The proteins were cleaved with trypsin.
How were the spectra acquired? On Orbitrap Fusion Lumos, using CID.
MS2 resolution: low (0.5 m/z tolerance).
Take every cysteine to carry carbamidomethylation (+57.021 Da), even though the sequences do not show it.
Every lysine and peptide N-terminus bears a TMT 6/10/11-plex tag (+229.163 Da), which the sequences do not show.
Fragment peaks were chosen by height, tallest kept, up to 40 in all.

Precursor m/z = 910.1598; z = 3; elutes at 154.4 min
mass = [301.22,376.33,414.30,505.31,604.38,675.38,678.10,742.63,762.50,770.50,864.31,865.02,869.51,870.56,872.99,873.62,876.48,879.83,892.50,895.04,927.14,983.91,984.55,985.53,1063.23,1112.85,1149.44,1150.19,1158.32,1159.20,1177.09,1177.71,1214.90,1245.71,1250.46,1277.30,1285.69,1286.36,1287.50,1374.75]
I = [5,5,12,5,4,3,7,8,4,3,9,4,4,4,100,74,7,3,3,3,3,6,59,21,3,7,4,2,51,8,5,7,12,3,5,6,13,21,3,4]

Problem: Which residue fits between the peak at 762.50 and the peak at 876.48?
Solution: A difference of 113.98 is observed; it matches asparagine (N), residue mass 114.04.

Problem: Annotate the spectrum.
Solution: 376.33 [y1 +K], 505.31 [y2 +E], 604.38 [y3 +V], 675.38 [y4 +A], 762.50 [y5 +S], 876.48 [y6 +N], 1245.71 [y9 +QQI], 1374.75 [y10 +E], 872.99 [y13++ +VRD], 1158.32 [y18++], 1214.90 [y19++ +L], 301.22 [b1 +A], 414.30 [b2 +L], 770.50 [b5 +PCV], 869.51 [b6 +V], 984.55 [b7 +D], 678.10 [b10++ +VRD], 742.63 [b11++ +E], 870.56 [b13++ +QQ], 927.14 [b14++ +I], 1063.23 [b17++ +NSA], 1112.85 [b18++ +V], 1177.09 [b19++ +E], 864.31 [y13-H2O++ or y13-NH3++], 985.53 [b7 M+1]

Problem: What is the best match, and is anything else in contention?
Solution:
* ALPCVVDVRDEQQINSAVEK (99%)

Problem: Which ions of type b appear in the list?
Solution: b1, b2, b5, b6, b7, b10, b11, b13, b14, b17, b18 and b19.

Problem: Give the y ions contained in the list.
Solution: y1, y2, y3, y4, y5, y6, y9, y10, y13, y18 and y19.

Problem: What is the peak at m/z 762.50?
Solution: The peak at m/z 762.50 comes from y5, that is, the last 5 residues (SAVEK), charge 1+.